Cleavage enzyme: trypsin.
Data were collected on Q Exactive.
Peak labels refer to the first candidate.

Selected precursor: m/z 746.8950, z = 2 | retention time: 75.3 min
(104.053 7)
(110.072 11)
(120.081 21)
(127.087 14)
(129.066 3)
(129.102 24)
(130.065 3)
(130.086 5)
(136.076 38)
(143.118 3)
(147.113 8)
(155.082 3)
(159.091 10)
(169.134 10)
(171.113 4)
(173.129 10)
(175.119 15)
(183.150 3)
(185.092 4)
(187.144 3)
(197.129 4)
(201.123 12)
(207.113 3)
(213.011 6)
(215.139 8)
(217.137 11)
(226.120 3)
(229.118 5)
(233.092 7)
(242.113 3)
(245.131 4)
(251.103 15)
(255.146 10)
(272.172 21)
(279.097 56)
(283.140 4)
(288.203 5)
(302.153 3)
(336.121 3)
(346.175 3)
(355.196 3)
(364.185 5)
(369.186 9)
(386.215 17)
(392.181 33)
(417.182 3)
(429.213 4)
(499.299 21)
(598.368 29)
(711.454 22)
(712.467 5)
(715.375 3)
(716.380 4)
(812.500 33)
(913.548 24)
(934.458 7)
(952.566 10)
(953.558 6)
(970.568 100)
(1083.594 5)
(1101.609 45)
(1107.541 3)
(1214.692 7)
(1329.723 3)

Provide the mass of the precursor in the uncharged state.
The value is 1491.775 Da, the product of (m/z − 1.00728) and 2.

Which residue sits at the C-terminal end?
R, that is, arginine.

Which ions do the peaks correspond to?
104.053 immonium M; 136.076 immonium Y; 175.119 y1; 187.144 internal TL-CO; 197.129 internal TL-H2O; 201.123 internal DL-CO; 215.139 internal TL; 217.137 internal LM-CO; 229.118 internal DL; 245.131 internal LM; 251.103 a2; 255.146 y2-NH3; 272.172 y2; 279.097 b2; 302.153 internal LMG; 364.185 a3; 369.186 y3-NH3; 386.215 y3; 392.181 b3; 417.182 internal DLMG; 499.299 y4; 598.368 y5; 711.454 y6; 812.500 y7; 913.548 y8; 952.566 y9-H2O; 970.568 y9; 1083.594 y10-H2O; 1101.609 y10; 1214.692 y11; 1329.723 y12

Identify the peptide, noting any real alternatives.
  YDLMGTTLVINPR - 99%

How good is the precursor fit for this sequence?
m/z (calc) = 746.8951; error = -0.1 ppm.

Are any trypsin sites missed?
No missed cleavages.

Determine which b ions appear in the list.
b2 and b3.